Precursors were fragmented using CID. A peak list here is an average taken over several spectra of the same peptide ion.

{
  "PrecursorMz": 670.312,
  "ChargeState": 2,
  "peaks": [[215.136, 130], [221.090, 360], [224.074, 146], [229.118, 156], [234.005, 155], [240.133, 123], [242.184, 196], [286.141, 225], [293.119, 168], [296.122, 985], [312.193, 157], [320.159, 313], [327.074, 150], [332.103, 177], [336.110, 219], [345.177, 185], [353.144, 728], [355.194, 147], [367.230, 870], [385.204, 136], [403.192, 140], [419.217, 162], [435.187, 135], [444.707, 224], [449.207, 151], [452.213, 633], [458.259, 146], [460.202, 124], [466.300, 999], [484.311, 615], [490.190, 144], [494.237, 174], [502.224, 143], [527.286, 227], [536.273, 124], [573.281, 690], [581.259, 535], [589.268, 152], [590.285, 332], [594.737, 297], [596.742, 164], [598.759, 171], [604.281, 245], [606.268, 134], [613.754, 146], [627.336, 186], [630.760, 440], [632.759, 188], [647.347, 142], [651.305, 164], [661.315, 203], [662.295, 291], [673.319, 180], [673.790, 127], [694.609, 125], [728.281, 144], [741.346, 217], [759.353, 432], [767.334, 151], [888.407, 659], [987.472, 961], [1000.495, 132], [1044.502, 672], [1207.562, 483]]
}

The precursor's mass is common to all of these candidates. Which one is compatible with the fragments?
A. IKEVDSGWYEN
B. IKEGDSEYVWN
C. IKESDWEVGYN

Option: C; peptide: IKESDWEVGYN.

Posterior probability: 99%
What each peak is:
* 221.090 = internal-GY
* 229.118 = internal-EV
* 242.184 = b2
* 286.141 = internal-EVG
* 296.122 = y2
* 320.159 = internal-VGY
* 332.103 = internal-ESD
* 336.110 = y3-NH3
* 345.177 = internal-KES
* 353.144 = y3
* 435.187 = y4-NH3
* 444.707 = b7^2+
* 449.207 = internal-EVGY
* 452.213 = y4
* 458.259 = b4
* 460.202 = internal-KESD
* 494.237 = b8^2+
* 573.281 = b5
* 581.259 = y5
* 604.281 = b10^2+
* 613.754 = y10^2+
* 661.315 = parent-H2O^2+
* 741.346 = b6-H2O
* 759.353 = b6
* 767.334 = y6
* 888.407 = b7
* 987.472 = b8
* 1044.502 = b9
* 1207.562 = b10